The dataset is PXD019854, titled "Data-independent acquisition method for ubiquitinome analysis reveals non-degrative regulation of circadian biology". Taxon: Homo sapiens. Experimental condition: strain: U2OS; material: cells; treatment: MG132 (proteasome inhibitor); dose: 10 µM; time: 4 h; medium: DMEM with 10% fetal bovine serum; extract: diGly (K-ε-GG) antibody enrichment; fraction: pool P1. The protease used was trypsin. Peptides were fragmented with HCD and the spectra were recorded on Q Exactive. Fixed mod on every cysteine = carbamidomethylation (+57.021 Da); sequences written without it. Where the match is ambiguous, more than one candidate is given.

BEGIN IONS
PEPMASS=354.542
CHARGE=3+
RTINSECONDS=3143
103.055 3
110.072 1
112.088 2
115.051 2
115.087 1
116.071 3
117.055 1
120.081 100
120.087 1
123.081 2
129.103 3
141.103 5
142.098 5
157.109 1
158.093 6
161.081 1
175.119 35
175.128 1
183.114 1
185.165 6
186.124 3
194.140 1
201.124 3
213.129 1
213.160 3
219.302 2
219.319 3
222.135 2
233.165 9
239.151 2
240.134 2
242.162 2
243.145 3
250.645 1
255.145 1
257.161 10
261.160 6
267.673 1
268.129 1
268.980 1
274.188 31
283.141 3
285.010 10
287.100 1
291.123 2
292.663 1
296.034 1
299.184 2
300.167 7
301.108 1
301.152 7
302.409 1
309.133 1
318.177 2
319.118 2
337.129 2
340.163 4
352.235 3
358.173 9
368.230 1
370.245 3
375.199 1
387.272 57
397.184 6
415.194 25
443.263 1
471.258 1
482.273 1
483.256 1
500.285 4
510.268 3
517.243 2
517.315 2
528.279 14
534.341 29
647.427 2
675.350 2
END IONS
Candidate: K[GG]GDIFLVR
Confidence in the match: 0.99
Other possibilities: nothing close
Chemical formula: C48H80N14O13; Share of listed intensity explained: 76%; Bond coverage: 6 of 7; Protein match: Transitional endoplasmic reticulum ATPase (VCP, P55072); Species: Homo sapiens; Neutral mass: 1060.604 Da; Order not fixed by the main ion series: K1-G2
Interpreted peaks:
- R-NH3 immonium, 112.09
- F immonium, 120.08
- y1-H2O, 157.11
- y1-NH3, 158.09
- y1, 175.12
- internal-LV-CO, 185.17
- y3^2, 194.14
- internal-LV, 213.16
- internal-IF-CO, 233.17
- y2-NH3, 257.16
- internal-IF, 261.16
- y4^2, 267.67
- y2, 274.19
- b2-NH3, 283.14
- b2, 300.17
- y3-NH3, 370.25
- y3, 387.27
- b3-H2O, 397.18
- b3, 415.19
- a4, 500.29
- b4-H2O, 510.27
- y4-NH3, 517.32
- b4, 528.28
- y4, 534.34
- y5, 647.43
- b5, 675.35